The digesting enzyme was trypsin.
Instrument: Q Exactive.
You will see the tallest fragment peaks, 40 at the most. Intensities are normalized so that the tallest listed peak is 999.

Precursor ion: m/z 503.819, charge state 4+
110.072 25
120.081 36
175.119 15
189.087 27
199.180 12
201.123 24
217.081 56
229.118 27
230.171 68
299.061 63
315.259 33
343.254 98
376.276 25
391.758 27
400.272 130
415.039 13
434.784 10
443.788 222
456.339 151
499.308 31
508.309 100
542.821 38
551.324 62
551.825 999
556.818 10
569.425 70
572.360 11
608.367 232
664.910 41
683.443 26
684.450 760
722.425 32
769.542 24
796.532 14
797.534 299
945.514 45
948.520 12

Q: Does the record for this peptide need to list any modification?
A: Yes, the following: a TMT 6/10/11-plex tag on the N-terminus and a TMT 6/10/11-plex tag on K12.

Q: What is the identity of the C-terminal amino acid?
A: R (arginine).

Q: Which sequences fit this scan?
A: [+229.1629]-IILDLISESPIK[+229.1629]GR
How sure: high, 99%

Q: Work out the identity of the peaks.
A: y(1) at 175.119, internal SE-CO at 189.087, internal IS at 201.123, internal SE at 217.081, internal LD at 229.118, tag ion at 230.171, a(1) at 315.259, b(1) at 343.254, y(5)-NH3++ at 391.758, y(5)++ at 400.272, y(6)-H2O++ at 434.784, y(6)++ at 443.788, b(2) at 456.339, y(7)++ at 508.309, y(8)-H2O++ at 542.821, y(8)++ at 551.825, b(3) at 569.425, y(9)++ at 608.367, y(10)++ at 664.910, b(4) at 684.450, y(11)++ at 722.425, a(5) at 769.542, b(5) at 797.534